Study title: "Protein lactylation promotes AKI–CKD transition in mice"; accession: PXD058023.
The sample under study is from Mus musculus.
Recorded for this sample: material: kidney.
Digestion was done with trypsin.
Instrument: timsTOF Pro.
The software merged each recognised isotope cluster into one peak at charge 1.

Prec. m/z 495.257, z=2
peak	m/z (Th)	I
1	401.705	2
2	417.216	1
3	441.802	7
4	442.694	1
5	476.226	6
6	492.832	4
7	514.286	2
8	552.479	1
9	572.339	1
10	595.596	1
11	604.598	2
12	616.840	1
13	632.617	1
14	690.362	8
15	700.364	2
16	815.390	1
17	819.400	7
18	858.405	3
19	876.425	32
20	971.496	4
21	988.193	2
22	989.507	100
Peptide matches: {"IGEK[hydroxyisobutyryl]WDR": "90%"}
PTMs: hydroxyisobutyrylation on K4 | Intensity explained: 85% | Backbone bonds with an ion: 6 of 6 | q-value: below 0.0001 | From protein: Fibronectin (Fn1, P11276) | Protein positions: 2350-2356 | Taxon: Mus musculus | Order taken from the database: none
Peak annotations: y3+ = 476.226; y4+ = 690.362; y5+ = 819.400; y6+ = 876.425; b4+ = 514.286; b5+ = 700.364; b6+ = 815.390; y6-H2O+ = 858.405; prec+ = 989.507